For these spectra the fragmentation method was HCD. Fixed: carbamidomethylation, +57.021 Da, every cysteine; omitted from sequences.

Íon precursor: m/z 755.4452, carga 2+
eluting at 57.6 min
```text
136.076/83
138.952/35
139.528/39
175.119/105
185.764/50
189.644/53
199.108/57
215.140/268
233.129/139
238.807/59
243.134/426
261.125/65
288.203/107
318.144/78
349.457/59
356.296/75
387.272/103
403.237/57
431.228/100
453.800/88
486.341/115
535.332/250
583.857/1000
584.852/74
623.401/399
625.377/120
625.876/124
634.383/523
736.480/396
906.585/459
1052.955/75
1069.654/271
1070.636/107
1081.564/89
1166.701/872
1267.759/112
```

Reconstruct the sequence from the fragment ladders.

Neutral precursor mass: 1508.876 Da, from m/z 755.4452 at charge 2+.

We read the y series from the C-terminus, starting from water plus a proton (19.018):
y1 175.119: +156.101 = R
y2 288.203: +113.084 = L/I
y3 387.272: +99.069 = V
y4 486.341: +99.069 = V
y5 623.401: +137.060 = H
y6 736.480: +113.079 = L/I
y8 906.585: +170.105 = a gap that fits A + V, or G + L/I (order open)
y9 1069.654: +163.069 = Y
y10 1166.701: +97.047 = P
y11 1267.759: +101.058 = T
From the last y ion to the intact peptide (MH+): 242.12 = a gap that fits E + L/I, or K + N (order open)

That gives <242.12>TPY<170.105>LHVVLR; these steps do not settle the rest. L stands for leucine or isoleucine, which have the same mass.

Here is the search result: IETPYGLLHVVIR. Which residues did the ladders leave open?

Gap 242.12 -> IE (242.127)
Gap 170.105 -> GL (170.106)
The peptide's calculated mass is 1508.871 Da.

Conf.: firm
Peak assignments:
- Y immonium, 136.076
- y1, 175.119
- int(TP), 199.108
- a2, 215.140
- int(PY-CO), 233.129
- b2, 243.134
- int(PY), 261.125
- y2, 288.203
- int(PYG), 318.144
- y3, 387.272
- int(PYGL), 431.228
- y8^2, 453.800
- y4, 486.341
- y9^2, 535.332
- y10^2, 583.857
- y5, 623.401
- y11-H2O^2, 625.377
- y11-NH3^2, 625.876
- y11^2, 634.383
- y6, 736.480
- y8, 906.585
- y9, 1069.654
- y10, 1166.701
- y11, 1267.759